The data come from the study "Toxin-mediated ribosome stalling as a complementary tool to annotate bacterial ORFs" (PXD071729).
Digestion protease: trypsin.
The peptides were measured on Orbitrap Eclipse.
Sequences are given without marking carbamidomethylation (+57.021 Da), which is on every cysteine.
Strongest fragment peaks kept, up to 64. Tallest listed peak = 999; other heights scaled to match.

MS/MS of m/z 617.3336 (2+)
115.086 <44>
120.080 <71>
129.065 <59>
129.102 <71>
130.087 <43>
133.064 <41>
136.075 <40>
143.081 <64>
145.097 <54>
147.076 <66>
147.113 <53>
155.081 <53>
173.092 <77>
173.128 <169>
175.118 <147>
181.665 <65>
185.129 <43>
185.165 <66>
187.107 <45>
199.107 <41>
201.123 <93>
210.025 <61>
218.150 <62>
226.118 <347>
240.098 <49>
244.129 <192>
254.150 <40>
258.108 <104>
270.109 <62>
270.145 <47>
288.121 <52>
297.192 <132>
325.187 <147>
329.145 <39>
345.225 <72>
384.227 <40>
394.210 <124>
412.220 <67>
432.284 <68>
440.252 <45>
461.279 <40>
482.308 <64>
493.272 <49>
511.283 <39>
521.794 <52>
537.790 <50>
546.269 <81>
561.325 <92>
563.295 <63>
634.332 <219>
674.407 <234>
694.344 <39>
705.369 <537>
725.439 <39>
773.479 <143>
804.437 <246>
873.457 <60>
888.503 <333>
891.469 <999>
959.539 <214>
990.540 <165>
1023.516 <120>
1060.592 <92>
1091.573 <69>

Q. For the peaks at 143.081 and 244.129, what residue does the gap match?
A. The match is threonine (T): gap 101.048, residue mass 101.048.

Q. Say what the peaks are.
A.
115.086 → a_2
143.081 → b_2
145.097 → internal-AT-CO
155.081 → internal-AT-H2O
173.092 → internal-AT
173.128 → internal-TV-CO
175.118 → y_1
187.107 → internal-VS
201.123 → internal-TV
226.118 → b_3-H2O
244.129 → b_3
325.187 → b_4-H2O
345.225 → y_3
394.210 → y_7-NH3++
412.220 → b_5-H2O
511.283 → b_6-H2O
546.269 → y_4-NH3
563.295 → y_4
634.332 → y_5
705.369 → y_6
804.437 → y_7
873.457 → y_8-H2O
891.469 → y_8
990.540 → y_9

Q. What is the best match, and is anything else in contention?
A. AATVSVAAW[+31.9898]GIR - good, 90%

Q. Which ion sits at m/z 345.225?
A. What appears at m/z 345.225 is y_3, namely the last 3 residues (GIR), charge 1+.

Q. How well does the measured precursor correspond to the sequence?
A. The mass error is +1.1 ppm, as the calculated m/z is 617.3329.